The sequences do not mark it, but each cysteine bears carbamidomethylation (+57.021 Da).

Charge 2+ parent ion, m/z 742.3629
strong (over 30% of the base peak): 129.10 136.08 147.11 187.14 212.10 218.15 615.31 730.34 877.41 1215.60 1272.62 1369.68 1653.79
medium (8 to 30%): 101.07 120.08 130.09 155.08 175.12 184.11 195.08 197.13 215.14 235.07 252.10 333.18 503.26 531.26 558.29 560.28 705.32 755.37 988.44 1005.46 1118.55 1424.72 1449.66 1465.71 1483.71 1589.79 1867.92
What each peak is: 147.11 y1 +K, 218.15 y2 +A, 333.18 y3 +D, 558.29 y6 +PGA, 615.31 y7 +G, 730.34 y8 +D, 877.41 y9 +F, 1005.46 y10 +Q, 1118.55 y11 +L, 1215.60 y12 +P, 1272.62 y13 +G, 1369.68 y14 +P, 212.10 b2 +NP, 129.10 y1-H2O, 130.09 y1-NH3, 988.44 y10-NH3, 195.08 b2-NH3, 252.10 b3-NH3, 184.11 a2, 1483.71 p, 155.08 int. PG, 101.07 Q immonium, 120.08 F immonium
Shortlist:
1. NPGPLQFDGPGADAK | very high
Modified residues: none
Chemical formula: C65H98N18O22
Calculated mass: 1482.7103 Da
Bond coverage: 12 of 14
Measured neutral mass: 1482.711 Da
Residues whose order the peaks leave open: P10-A12

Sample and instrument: Taxonomy: Nicotiana benthamiana. Sample conditions: material: leaf; extract: streptavidin-enriched biotinylated proteins; treatment: biotin labelling; method: Q Exactive HF, top7; pooled peak list. Proteolytic enzyme: trypsin. Charge deconvolution was applied to those fragments whose charge was readable.